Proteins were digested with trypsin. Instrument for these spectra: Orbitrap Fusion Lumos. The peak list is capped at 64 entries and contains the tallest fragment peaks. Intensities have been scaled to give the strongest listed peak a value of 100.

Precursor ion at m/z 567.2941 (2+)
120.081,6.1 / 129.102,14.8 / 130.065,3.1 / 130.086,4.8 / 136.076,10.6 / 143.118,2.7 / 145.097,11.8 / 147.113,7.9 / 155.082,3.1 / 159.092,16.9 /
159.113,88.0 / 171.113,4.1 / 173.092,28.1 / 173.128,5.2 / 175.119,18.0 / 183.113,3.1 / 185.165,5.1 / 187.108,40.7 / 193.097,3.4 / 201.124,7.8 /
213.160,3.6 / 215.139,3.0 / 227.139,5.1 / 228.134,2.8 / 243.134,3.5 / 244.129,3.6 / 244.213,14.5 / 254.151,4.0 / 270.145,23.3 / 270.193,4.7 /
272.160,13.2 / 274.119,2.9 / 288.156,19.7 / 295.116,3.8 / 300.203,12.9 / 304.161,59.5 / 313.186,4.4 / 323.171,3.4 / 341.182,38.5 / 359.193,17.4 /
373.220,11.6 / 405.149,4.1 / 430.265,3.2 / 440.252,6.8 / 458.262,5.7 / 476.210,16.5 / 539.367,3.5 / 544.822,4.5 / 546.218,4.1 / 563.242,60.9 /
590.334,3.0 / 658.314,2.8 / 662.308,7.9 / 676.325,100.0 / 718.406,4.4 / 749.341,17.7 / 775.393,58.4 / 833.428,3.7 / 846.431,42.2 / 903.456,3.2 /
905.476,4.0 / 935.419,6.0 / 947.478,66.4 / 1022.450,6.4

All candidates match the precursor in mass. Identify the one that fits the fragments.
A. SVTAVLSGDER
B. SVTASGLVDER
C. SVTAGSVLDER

A
b and y ions with a match: 12 for A, 8 for B and 8 for C.

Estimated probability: 99%
Fragment ions: 143.12 (AV-CO internal), 145.10 (TA-CO internal), 155.08 (TA-H2O internal), 159.11 (a2), 171.11 (AV internal), 173.09 (TA internal), 175.12 (y1), 185.17 (VL-CO internal), 187.11 (b2), 213.16 (VL internal), 254.15 (VTA-H2O internal), 270.15 (b3-H2O), 272.16 (VTA internal), 288.16 (b3), 304.16 (y2), 341.18 (b4-H2O), 359.19 (b4), 430.27 (a5), 440.25 (b5-H2O), 458.26 (b5), 476.21 (y4), 546.22 (y5-NH3), 563.24 (y5), 658.31 (y6-H2O), 676.33 (y6), 775.39 (y7), 846.43 (y8), 947.48 (y9)
Further peaks fit a co-eluting peptide: LSWSSSDPTR, 2+, precursor 568.27. Ions: 201.12 (b2), 373.22 (y3), 662.31 (y6), 749.34 (y7), 935.42 (y8), 1022.45 (y9)